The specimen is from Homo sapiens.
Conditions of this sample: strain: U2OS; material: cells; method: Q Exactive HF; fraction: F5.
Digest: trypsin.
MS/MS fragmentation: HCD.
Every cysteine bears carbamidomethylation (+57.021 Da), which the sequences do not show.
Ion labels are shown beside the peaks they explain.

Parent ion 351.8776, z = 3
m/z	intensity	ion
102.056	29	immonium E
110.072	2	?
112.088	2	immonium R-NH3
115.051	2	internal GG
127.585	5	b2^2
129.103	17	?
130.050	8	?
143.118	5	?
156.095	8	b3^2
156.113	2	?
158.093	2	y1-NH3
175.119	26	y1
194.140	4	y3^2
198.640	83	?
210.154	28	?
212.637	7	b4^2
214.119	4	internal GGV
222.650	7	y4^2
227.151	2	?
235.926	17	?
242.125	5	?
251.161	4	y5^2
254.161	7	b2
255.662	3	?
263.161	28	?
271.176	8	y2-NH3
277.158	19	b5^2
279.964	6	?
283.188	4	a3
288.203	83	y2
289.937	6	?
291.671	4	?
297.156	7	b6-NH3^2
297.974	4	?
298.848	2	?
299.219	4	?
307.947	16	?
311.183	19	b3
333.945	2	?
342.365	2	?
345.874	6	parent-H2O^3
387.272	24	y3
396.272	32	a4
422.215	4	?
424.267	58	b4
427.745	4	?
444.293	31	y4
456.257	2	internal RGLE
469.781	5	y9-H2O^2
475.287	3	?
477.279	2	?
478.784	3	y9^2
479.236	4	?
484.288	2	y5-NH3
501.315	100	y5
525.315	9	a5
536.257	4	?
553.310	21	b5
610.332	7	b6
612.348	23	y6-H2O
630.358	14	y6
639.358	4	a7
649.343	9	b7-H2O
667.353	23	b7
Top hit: PRGLEGGVLR
Probability: 0.99
Modifications: none; Chemical formula: C45H80N16O13; Monoisotopic mass: 1052.6091 Da; Precursor mass error: +1.8 ppm; Taxon: Homo sapiens; Precursor neutral mass: 1052.611 Da; Order not fixed by the main ion series: none